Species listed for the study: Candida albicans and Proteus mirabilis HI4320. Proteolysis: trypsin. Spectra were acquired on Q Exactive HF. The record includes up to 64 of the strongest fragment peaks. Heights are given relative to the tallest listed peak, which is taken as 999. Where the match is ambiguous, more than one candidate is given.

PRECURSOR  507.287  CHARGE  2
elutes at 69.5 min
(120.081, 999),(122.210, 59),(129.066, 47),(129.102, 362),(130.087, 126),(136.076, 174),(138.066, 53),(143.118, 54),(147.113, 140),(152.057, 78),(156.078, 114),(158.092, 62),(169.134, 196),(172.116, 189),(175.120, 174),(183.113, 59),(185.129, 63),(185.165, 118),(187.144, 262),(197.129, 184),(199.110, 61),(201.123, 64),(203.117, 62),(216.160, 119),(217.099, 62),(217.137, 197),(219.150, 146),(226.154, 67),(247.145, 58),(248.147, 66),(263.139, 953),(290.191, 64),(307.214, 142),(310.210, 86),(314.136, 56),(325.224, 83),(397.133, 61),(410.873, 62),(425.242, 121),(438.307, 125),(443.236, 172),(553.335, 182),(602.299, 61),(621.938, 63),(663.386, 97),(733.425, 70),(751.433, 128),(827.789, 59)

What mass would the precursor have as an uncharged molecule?
In daltons, 1012.559, from (m/z − 1.00728) × 2.

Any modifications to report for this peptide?
No.

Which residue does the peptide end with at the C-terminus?
F, phenylalanine.

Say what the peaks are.
- 263.139: y2
- 226.154: b2
- 325.224: b3
- 438.307: b4
- 553.335: b5
- 751.433: b7
- 307.214: b3-H2O
- 733.425: b7-H2O
- 169.134: PV-CO internal
- 197.129: PV internal
- 310.210: PVI internal
- 314.136: DPT internal
- 425.242: PVID internal
- 120.081: Imm-F

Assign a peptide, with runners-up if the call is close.
KPVIDPTPF (prob. 98%)

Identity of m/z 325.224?
Ion b3 is the peak at m/z 325.224: the first 3 residues (KPV), charge 1+.

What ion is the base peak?
m/z: 120.081 | Ion: Imm-F | Description: the immonium ion of phenylalanine

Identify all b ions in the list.
b2, b3, b4, b5 and b7.

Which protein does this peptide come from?
Amino acid deaminase (aad, B4EZ74, Proteus mirabilis), residues 458 to 466.